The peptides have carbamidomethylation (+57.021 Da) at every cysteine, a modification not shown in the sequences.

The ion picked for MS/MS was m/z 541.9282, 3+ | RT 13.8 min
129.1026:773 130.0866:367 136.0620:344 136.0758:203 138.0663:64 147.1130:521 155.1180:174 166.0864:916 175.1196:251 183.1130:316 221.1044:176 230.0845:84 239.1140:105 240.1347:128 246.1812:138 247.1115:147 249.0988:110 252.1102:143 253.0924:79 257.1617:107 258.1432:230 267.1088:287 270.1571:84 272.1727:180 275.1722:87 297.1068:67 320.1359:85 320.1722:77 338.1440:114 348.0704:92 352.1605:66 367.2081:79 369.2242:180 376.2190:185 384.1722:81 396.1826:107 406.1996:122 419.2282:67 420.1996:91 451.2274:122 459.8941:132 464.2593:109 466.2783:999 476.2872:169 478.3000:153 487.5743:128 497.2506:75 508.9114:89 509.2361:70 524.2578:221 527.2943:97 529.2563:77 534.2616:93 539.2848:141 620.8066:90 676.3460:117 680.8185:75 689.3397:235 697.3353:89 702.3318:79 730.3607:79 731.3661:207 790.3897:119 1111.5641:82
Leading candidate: VM(ox)HEALHNHYTQK 0.99
Mods: oxidation on M2 | Chemical formula: C70H106N22O21S | Mass error: +0.3 ppm | Intensity explained: 39% | Bonds covered: 10 of 12 | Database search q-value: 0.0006 | Precursor neutral mass: 1622.763 Da | Peptide ends: one end was not made by the enzyme
Peak labels:
m/z 129.10: y1-H2O+
m/z 130.09: y1-NH3+
m/z 136.08: Imm-Y
m/z 147.11: y1+
m/z 183.11: b2-CH4SO+
m/z 247.11: b2+
m/z 257.16: y2-H2O+
m/z 258.14: y2-NH3+
m/z 275.17: y2+
m/z 320.14: internal-HEA-H2O
m/z 320.17: b3-CH4SO+
m/z 338.14: internal-HEA
m/z 376.22: y3+
m/z 384.17: b3+
m/z 459.89: y11+++
m/z 539.28: y4+
m/z 620.81: y10++
m/z 676.35: y5+
m/z 680.82: y11-NH3++
m/z 689.34: y11++
m/z 697.34: b6+
m/z 790.39: y6+
m/z 1111.56: y9+

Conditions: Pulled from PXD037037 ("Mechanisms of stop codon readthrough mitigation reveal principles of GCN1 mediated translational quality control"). Species listed for the study: Caenorhabditis elegans and Homo sapiens. The proteins underwent trypsin digestion. MS2 spectra: HCD, acquired on Q Exactive HF.